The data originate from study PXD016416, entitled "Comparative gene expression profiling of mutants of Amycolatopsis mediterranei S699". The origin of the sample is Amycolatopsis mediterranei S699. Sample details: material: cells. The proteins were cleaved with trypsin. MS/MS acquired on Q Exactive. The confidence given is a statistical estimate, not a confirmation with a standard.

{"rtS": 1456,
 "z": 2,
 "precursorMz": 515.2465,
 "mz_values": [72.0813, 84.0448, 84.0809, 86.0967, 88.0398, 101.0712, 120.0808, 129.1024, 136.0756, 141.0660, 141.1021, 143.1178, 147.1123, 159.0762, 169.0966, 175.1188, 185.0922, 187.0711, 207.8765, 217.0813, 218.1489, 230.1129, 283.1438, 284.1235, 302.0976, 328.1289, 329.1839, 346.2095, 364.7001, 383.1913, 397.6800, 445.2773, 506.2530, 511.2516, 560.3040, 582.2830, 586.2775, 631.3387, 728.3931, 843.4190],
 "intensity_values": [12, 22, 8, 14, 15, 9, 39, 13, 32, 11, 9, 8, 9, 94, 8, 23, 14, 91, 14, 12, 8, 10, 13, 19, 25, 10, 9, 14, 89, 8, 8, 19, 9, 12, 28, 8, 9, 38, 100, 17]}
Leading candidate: DADPADVQAK
Confidence: 99%
Other contenders: none
Calculated monoisotopic mass: 1028.4775 Da
Intensity explained: 74%
Cleavages seen: 8 of 9
Source protein: Glutamyl-tRNA synthetase (gltX, A0A9R0NXX6)
Residues: 170-179
Protein's organism: Amycolatopsis mediterranei
Marked peaks:
| m/z | ion |
|---|---|
| 72.0813 | imm(V) |
| 84.0448 | imm(Q-17) |
| 84.0809 | imm(K-17) |
| 88.0398 | a1 |
| 101.0712 | imm(Q) |
| 129.1024 | y1-18 |
| 141.1021 | PA-28 internal |
| 147.1123 | y1 |
| 159.0762 | a2 |
| 169.0966 | PA internal |
| 187.0711 | b2 |
| 218.1489 | y2 |
| 284.1235 | ADP internal |
| 302.0976 | b3 |
| 329.1839 | y3-17 |
| 346.2095 | y3 |
| 364.7001 | y7^2 |
| 383.1913 | PADV internal |
| 445.2773 | y4 |
| 511.2516 | PADVQ internal |
| 560.3040 | y5 |
| 631.3387 | y6 |
| 728.3931 | y7 |
| 843.4190 | y8 |